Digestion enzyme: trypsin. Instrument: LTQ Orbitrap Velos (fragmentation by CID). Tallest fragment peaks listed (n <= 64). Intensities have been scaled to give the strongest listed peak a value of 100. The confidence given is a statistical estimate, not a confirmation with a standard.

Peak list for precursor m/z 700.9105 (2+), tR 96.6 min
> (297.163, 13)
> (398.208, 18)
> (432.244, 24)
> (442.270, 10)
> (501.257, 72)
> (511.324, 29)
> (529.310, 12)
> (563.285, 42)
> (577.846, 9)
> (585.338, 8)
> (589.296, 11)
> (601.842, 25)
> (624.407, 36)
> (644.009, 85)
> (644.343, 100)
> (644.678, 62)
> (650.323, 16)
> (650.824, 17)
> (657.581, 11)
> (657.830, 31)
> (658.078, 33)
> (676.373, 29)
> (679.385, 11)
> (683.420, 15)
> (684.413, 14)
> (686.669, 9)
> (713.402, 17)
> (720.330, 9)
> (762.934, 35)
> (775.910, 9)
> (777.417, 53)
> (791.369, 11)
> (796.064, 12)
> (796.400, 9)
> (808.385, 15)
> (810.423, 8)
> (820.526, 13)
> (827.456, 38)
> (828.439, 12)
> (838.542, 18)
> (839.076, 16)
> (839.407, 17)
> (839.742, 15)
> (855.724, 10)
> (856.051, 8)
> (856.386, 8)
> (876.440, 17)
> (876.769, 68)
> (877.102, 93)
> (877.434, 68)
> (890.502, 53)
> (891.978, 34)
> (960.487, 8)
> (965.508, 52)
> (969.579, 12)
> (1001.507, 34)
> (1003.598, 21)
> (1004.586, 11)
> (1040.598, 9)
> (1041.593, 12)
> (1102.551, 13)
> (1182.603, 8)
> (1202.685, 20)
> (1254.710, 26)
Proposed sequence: VVAQLLTLMDGLK (99%)
Theoretical neutral mass: 1399.8109 Da
Share of listed intensity explained: 23%
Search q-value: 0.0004
Neutral mass: 1399.806 Da
Stretches of unproven order: A3-L5, D10-L12
Fragment matches:
432.244  y4
563.285  y5 +M
676.373  y6 +L
777.417  y7 +T
890.502  y8 +L
1202.685  y11 +AQL
601.842  y11(2+)
511.324  b5
624.407  b6 +L
838.542  b8 +TL
969.579  b9 +M
1254.710  b12 +DGL
820.526  b8-H2O